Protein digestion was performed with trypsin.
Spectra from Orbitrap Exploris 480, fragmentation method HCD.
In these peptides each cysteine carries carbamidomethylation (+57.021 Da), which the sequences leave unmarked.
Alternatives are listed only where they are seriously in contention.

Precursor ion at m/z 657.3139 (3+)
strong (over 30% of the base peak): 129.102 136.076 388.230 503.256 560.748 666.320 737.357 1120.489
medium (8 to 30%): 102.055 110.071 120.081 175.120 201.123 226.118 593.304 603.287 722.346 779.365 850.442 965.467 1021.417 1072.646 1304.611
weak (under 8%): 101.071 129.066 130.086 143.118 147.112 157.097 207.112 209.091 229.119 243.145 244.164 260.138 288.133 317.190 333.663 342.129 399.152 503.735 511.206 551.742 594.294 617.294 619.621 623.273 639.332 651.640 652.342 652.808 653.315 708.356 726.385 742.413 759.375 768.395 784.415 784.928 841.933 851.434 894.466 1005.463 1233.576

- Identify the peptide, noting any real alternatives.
  VGEGHLEGPEDLAYDAAAR - 99%

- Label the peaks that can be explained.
  102.06 -> E immonium, 110.07 -> H immonium, 129.10 -> a_2+, 136.08 -> Y immonium, 157.10 -> b_2+, 175.12 -> y_1+, 201.12 -> DL-CO internal, 229.12 -> DL internal, 317.19 -> y_3+, 333.66 -> y_6++, 342.13 -> PED internal, 388.23 -> y_4+, 399.15 -> GPED internal, 503.26 -> y_5+, 551.74 -> b_11-H2O++, 560.75 -> b_11++, 593.30 -> b_6+, 617.29 -> b_12++, 651.64 -> prec-NH3+++, 652.81 -> b_13++, 653.32 -> b_13++ iso1, 666.32 -> y_6+, 722.35 -> b_7+, 737.36 -> y_7+, 779.37 -> b_8+, 850.44 -> y_8+, 965.47 -> y_9+, 1005.46 -> b_10+, 1120.49 -> b_11+, 1233.58 -> b_12+, 1304.61 -> b_13+

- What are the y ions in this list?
  y1, y3, y4, y5, y6, y7, y8 and y9.

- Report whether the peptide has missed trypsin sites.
  No.

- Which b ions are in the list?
  b2, b6, b7, b8, b10, b11, b12 and b13.

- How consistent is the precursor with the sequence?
  Taking 657.3132 as the calculated m/z, the error equals +1.1 ppm.